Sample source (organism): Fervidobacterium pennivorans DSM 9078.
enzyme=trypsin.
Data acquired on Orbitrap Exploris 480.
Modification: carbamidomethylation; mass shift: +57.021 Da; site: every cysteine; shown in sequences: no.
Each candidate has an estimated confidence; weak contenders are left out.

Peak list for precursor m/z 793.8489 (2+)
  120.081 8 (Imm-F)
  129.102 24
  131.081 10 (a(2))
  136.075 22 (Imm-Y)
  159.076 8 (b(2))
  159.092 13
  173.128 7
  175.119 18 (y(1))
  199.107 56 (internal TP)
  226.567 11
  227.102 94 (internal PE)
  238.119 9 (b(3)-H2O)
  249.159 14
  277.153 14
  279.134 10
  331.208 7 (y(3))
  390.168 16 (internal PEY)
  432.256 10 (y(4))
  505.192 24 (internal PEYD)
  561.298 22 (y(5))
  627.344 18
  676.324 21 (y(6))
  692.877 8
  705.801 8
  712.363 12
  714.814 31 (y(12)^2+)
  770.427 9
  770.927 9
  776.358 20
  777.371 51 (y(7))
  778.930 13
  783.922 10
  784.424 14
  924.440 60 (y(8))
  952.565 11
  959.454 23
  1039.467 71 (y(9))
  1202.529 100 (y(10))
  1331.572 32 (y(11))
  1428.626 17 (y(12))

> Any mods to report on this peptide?
No, none to report.

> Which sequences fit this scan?
GTPEYDFTDETGVR, 99%